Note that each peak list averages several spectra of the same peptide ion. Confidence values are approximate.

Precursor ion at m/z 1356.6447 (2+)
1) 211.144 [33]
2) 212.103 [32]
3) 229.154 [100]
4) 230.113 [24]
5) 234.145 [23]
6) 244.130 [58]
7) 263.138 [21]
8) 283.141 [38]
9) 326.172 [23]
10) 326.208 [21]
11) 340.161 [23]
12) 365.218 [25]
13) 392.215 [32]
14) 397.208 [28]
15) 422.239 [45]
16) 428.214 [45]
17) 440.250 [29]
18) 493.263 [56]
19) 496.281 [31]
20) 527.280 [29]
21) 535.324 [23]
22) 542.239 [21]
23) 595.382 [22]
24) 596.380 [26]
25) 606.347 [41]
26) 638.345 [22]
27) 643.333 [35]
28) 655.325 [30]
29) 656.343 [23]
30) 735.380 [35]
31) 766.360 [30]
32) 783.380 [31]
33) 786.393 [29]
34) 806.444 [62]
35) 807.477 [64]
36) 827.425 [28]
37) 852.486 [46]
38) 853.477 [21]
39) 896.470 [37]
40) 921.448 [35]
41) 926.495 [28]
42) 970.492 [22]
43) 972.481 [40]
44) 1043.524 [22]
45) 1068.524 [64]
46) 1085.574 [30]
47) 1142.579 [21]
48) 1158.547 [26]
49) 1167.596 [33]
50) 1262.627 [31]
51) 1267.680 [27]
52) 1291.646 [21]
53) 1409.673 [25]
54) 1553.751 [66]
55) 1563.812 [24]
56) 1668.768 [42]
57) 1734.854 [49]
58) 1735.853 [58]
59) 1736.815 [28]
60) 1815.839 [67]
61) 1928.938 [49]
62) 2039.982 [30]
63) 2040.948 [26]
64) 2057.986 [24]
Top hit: MGPGQALQLFDGSN(deam)QVFDAEITSASK
Est. probability: 70%
Close rivals: MGPGQALQ(deam)LFDGSNQVFDAEITSASK (prob. 25%)
Matched peaks under the best match:
1) 211.144 [33] unassigned
2) 212.103 [32] internal GPG
3) 229.154 [100] unassigned
4) 230.113 [24] unassigned
5) 234.145 [23] y2
6) 244.130 [58] unassigned
7) 263.138 [21] unassigned
8) 283.141 [38] internal PGQ
9) 326.172 [23] unassigned
10) 326.208 [21] unassigned
11) 340.161 [23] internal GPGQ
12) 365.218 [25] unassigned
13) 392.215 [32] y4
14) 397.208 [28] unassigned
15) 422.239 [45] unassigned
16) 428.214 [45] unassigned
17) 440.250 [29] unassigned
18) 493.263 [56] y5
19) 496.281 [31] unassigned
20) 527.280 [29] unassigned
21) 535.324 [23] unassigned
22) 542.239 [21] b6
23) 595.382 [22] unassigned
24) 596.380 [26] unassigned
25) 606.347 [41] y6
26) 638.345 [22] unassigned
27) 643.333 [35] unassigned
28) 655.325 [30] b7
29) 656.343 [23] unassigned
30) 735.380 [35] y7
31) 766.360 [30] b8-NH3
32) 783.380 [31] b8
33) 786.393 [29] unassigned
34) 806.444 [62] unassigned
35) 807.477 [64] unassigned
36) 827.425 [28] unassigned
37) 852.486 [46] unassigned
38) 853.477 [21] unassigned
39) 896.470 [37] b9
40) 921.448 [35] y9
41) 926.495 [28] unassigned
42) 970.492 [22] unassigned
43) 972.481 [40] unassigned
44) 1043.524 [22] b10
45) 1068.524 [64] y10
46) 1085.574 [30] unassigned
47) 1142.579 [21] unassigned
48) 1158.547 [26] b11
49) 1167.596 [33] y11
50) 1262.627 [31] y24²⁺
51) 1267.680 [27] unassigned
52) 1291.646 [21] unassigned
53) 1409.673 [25] unassigned
54) 1553.751 [66] unassigned
55) 1563.812 [24] unassigned
56) 1668.768 [42] unassigned
57) 1734.854 [49] unassigned
58) 1735.853 [58] unassigned
59) 1736.815 [28] unassigned
60) 1815.839 [67] unassigned
61) 1928.938 [49] unassigned
62) 2039.982 [30] y19-H2O
63) 2040.948 [26] y19-NH3
64) 2057.986 [24] y19

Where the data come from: Sample origin: Escherichia coli. Fragmented using HCD.